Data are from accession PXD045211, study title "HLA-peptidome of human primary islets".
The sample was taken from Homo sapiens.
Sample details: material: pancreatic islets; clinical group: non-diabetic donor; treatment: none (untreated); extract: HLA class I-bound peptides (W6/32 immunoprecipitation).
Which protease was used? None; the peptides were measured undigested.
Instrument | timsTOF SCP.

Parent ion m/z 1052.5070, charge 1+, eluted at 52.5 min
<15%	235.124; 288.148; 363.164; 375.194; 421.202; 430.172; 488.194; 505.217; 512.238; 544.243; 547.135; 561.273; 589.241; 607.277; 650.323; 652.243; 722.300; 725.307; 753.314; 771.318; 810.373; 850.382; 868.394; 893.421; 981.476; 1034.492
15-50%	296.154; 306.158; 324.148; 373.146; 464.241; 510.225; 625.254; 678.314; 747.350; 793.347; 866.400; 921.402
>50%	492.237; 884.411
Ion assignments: 375.194 -> y_3 +DQL, 561.273 -> y_4 +W, 747.350 -> y_5 +W, 884.411 -> y_6 +H, 981.476 -> y_7 +P, 306.158 -> b_3 +APH, 492.237 -> b_4 +W, 678.314 -> b_5 +W, 793.347 -> b_6 +D, 921.402 -> b_7 +Q, 544.243 -> y_4-17, 866.400 -> y_6-18, 464.241 -> a_4, 650.323 -> a_5, 893.421 -> a_7, 1034.492 -> p-18, 235.124 -> internal-PH, 296.154 -> internal-HW-28, 324.148 -> internal-HW, 421.202 -> internal-PHW, 430.172 -> internal-WDQ, 488.194 -> internal-WWD, 510.225 -> internal-HWW, 607.277 -> internal-PHWW, 625.254 -> internal-HWWD, 722.300 -> internal-PHWWD
Proposed peptide: APHWWDQL 0.99
Formula: C51H65N13O12; Intensity explained: 86%; Bonds covered: 7 of 7; Taxon: Homo sapiens; Observed mass: 1051.500 Da